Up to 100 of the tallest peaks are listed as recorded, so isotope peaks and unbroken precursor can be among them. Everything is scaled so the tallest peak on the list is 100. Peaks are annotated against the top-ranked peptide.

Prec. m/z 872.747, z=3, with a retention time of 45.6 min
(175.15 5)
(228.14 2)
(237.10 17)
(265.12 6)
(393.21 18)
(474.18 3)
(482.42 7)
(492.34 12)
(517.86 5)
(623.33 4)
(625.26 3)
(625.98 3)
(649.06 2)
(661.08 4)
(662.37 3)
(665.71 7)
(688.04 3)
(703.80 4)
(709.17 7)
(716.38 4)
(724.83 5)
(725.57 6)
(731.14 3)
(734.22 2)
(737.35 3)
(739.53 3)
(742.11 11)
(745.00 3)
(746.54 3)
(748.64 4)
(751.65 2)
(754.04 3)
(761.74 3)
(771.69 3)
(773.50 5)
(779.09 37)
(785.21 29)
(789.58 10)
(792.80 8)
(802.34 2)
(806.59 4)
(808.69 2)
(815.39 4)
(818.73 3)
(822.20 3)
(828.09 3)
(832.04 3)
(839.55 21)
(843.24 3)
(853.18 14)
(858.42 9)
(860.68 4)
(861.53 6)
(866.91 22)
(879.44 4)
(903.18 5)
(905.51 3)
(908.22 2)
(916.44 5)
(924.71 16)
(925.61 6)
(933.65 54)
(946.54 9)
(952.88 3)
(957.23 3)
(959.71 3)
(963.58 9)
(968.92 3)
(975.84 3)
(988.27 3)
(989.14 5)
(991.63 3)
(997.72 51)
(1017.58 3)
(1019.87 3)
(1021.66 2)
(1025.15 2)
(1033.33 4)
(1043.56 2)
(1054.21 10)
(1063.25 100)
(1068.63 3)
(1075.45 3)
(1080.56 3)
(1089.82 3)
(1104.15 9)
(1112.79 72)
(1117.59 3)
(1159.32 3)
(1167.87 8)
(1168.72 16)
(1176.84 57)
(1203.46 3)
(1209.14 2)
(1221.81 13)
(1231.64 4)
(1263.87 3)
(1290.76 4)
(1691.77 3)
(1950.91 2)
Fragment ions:
175.15 → y1+
963.58 → y8+
482.42 → y8++
517.86 → y9++
661.08 → y13++
789.58 → y15++
933.65 → y17++
997.72 → y18++
1063.25 → y19++
1112.79 → y20++
742.11 → y20+++
1176.84 → y21++
839.55 → y22+++
265.12 → b2+
393.21 → b3+
492.34 → b4+
623.33 → b5+
751.65 → b6+
879.44 → b7+
1168.72 → b9+
649.06 → b10++
1221.81 → b22++
662.37 → y5-H2O+
946.54 → y8-NH3+
1017.58 → y9-NH3+
924.71 → y17-H2O++
1054.21 → y19-H2O++
1167.87 → y21-H2O++
861.53 → b7-H2O+
237.10 → a2+
779.09 → y21-H2O+++ or y6+
Candidate peptides:
* TYQVMKQC[+57.0215]EQAGSAAPSVFSRDR (confidence 99%)
Elemental formula: C109H174N34O37S2
Calculated monoisotopic mass: 2615.2221 Da
Source protein: Musculoskeletal embryonic nuclear protein 1 (LOC110080623, A0ABM5FKC3)
Location: 354-376
Order not fixed by the main ion series: A11-A14, P16-D22

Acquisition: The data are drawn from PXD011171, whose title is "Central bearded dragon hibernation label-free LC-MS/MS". In terms of species, the sample is from Pogona vitticeps. Peptides were generated by digestion with trypsin. The measurements were made on Orbitrap Fusion Lumos. Expect fragment mass errors of up to 0.5 m/z.